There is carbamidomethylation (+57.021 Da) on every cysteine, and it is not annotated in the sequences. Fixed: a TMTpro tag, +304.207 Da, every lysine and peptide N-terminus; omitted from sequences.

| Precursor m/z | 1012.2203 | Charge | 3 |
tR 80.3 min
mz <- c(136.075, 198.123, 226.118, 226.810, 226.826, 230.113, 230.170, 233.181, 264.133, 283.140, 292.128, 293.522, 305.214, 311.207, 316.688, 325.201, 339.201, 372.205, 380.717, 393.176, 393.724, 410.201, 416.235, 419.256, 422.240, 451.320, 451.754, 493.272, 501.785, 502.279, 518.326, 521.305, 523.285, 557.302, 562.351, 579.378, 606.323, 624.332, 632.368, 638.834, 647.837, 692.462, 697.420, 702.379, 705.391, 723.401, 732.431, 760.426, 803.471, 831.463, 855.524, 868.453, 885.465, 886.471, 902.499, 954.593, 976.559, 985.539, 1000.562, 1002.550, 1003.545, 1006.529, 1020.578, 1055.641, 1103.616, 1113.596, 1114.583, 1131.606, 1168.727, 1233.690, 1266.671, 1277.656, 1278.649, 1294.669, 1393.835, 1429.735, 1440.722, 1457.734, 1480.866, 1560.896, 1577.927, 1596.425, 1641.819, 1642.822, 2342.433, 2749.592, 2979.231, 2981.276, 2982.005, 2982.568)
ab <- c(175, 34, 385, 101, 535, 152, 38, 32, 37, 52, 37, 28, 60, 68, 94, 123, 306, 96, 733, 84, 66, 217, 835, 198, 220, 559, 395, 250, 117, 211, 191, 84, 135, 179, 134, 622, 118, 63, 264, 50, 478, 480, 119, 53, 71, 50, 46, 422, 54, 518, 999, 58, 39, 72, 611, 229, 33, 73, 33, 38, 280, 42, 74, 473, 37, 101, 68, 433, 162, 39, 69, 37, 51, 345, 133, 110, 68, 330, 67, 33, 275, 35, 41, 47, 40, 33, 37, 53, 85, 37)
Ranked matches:
  NVNQAATQYYPSPQITVYLQK - 99%
Formula: C126[13C]14H218N30[15N]4O40
Calculated mass: 3033.6421 Da
Mass error: -1.0 ppm
Intensity explained: 64%
Backbone bonds with an ion: 19 of 20
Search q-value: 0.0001
Neutral mass: 3033.639 Da
Peak identities: 855.52 (y4) | 579.38 (y2) | 902.50 (b6) | 451.32 (y1) | 831.46 (b5) | 692.46 (y3) | 1055.64 (y6) | 1131.61 (b8) | 760.43 (b4) | 226.12 (internal-PQ) | 1294.67 (b9) | 1457.73 (b10) | 339.20 (internal-PQI) | 1003.55 (b7) | 1577.93 (y11) | 632.37 (b3) | 954.59 (y5) | 410.20 (internal-PSPQ) | 419.26 (b1) | 518.33 (b2) | 136.08 (immonium Y) | 1168.73 (y7) | 230.11 (internal-TQ) | 523.29 (internal-PSPQI) | 562.35 (y2-NH3) | 1393.84 (y9) | 697.42 (y9²⁺) | 1429.74 (a10) | 1113.60 (b8-H2O) | 393.18 (internal-TQY) | 985.54 (b7-H2O) | 1266.67 (a9) | 1114.58 (b8-NH3) | 1480.87 (y10) | 624.33 (internal-PSPQIT) | 305.21 (intact tag) | 803.47 (a5) | 702.38 (internal-PQITVY) | 1642.82 (b12 13C) | 732.43 (a4) | 1641.82 (b12) | 885.47 (b6-NH3) | 1103.62 (a8) | 292.13 (internal-QY) | 264.13 (internal-QY-CO) | 198.12 (internal-PQ-CO) | 1560.90 (y11-NH3)

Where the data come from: The protease here was trypsin. Acquired on Orbitrap Fusion Lumos.